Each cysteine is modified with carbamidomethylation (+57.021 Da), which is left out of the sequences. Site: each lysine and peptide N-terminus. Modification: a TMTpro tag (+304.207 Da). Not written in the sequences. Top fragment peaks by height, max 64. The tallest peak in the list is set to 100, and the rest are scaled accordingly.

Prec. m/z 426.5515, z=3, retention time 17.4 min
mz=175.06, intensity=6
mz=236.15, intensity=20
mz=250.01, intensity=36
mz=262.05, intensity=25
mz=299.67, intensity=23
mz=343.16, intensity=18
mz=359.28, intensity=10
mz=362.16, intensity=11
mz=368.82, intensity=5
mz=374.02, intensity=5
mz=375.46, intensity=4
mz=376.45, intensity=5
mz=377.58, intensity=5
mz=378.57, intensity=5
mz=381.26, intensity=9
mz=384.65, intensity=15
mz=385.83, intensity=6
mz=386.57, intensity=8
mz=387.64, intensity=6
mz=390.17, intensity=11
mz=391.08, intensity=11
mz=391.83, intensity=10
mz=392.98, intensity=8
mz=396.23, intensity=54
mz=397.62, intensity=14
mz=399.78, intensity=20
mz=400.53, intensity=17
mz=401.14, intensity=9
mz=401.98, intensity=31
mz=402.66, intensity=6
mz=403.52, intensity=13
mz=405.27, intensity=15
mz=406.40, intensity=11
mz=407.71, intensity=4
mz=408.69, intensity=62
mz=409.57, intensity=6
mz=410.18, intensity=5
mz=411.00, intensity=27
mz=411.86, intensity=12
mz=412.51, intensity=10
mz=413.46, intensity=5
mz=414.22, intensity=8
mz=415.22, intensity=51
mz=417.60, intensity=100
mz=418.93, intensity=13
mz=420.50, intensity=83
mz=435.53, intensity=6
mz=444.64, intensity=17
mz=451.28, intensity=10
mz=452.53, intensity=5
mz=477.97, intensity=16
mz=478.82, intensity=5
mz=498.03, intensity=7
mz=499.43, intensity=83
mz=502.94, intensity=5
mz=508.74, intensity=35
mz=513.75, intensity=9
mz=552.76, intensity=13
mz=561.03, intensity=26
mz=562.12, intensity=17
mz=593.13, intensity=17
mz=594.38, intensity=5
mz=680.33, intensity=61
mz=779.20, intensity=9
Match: GHVSDSESR
Estimated probability: 0.99
Next best: n/a
Modifications: only the fixed ones | Precursor error: -0.4 ppm | Explained intensity: 33% | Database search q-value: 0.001 | From protein: Junctional cadherin 5-associated protein (JCAD, Q9P266) | Location: 64-72 | Species: Homo sapiens | Stretches of unproven order: none
Fragment assignments: 175.06 y1 | 262.05 y2 | 477.97 y4 | 593.13 y5 | 680.33 y6 | 779.20 y7 | 390.17 y7(2+) | 362.16 b1 | 250.01 b2(2+) | 299.67 b3(2+) | 343.16 b4(2+) | 401.14 b5(2+) | 444.64 b6(2+) | 508.74 b7(2+) | 374.02 y3-17 | 391.83 b5-18(2+) | 420.50 parent-18(3+) | 478.82 y4 isotope

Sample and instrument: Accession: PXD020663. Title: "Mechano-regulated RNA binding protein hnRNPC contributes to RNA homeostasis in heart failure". The sample was obtained from Homo sapiens. Digestion was done with trypsin. Which instrument and fragmentation? Orbitrap Fusion Lumos and CID. Expect fragment mass errors of up to 0.5 m/z.